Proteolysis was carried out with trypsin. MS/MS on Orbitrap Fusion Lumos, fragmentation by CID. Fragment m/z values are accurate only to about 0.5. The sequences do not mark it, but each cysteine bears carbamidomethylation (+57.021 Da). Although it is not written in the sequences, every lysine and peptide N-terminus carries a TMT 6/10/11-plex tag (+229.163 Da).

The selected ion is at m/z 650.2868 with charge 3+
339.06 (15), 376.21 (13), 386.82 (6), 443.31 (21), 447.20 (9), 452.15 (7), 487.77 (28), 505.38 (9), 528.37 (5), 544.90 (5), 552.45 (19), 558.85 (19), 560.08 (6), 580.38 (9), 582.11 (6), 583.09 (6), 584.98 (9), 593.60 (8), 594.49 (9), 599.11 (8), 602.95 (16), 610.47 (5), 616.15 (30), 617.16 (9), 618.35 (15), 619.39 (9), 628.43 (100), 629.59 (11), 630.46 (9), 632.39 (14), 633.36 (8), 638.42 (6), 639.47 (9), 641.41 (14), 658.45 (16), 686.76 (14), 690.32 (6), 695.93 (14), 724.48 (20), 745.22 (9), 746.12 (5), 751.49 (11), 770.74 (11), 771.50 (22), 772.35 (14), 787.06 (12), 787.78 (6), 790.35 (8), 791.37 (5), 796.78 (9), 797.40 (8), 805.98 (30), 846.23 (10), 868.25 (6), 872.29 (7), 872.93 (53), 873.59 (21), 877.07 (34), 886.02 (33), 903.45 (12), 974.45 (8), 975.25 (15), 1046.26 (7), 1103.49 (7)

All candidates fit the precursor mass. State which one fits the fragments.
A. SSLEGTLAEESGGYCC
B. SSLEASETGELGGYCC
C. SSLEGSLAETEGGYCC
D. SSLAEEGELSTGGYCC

Candidate C.

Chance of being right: 0.99
What each peak is: 339.06 y(2), 376.21 a(2), 487.77 b(8)++, 552.45 b(9)++, 602.95 b(10)++, 616.15 y(5), 617.16 y(5) M+1, 618.35 a(4), 628.43 b(4)-H2O, 629.59 b(4)-H2O M+1, 658.45 b(11)-H2O++, 695.93 b(12)++, 724.48 b(13)++, 745.22 y(6), 746.12 y(6) M+1, 790.35 b(6), 791.37 b(6) M+1, 805.98 b(14)++, 846.23 y(7), 877.07 b(15)-H2O++, 886.02 b(15)++, 903.45 b(7), 974.45 b(8), 975.25 y(8), 1046.26 y(9), 1103.49 b(9)